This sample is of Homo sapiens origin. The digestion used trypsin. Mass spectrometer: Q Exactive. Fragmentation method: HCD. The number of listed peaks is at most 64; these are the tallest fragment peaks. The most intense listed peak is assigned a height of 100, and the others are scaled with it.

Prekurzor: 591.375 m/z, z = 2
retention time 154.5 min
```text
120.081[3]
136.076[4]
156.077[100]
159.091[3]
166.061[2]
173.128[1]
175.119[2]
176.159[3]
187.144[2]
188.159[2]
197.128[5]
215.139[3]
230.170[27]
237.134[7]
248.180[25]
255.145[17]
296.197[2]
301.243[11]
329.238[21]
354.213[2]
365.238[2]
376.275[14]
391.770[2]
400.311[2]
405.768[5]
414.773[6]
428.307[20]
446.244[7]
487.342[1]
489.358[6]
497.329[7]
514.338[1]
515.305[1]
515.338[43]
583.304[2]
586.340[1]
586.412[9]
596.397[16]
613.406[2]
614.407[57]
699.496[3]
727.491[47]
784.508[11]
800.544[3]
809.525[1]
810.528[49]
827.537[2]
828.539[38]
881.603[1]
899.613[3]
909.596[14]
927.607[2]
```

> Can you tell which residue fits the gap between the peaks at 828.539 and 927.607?
Difference 99.068, in line with valine (V) (residue mass 99.068).

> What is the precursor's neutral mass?
With 1.00728 as the proton mass, (m/z − 1.00728) × 2 = 1180.735 Da.

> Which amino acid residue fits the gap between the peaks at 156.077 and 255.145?
The difference is 99.068, which corresponds to valine (V), residue mass 99.068.

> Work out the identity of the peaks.
y1	156.077
int(LT-CO)	187.144
int(LT-H2O)	197.128
int(LT)	215.139
tag ion	230.170
y2-H2O	237.134
y2	255.145
a1	301.243
b1	329.238
y3	354.213
a2	400.311
b2	428.307
a3	487.342
b3-H2O	497.329
b3	515.338
a4	586.412
b4-H2O	596.397
b4	614.407
a5	699.496
b5	727.491
a6	800.544
b6-H2O	810.528
b6	828.539
a7	899.613
b7-H2O	909.596
b7	927.607

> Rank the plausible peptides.
[+229.1629]-VVSVLTVVH - 0.99

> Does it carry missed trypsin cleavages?
Count: 0.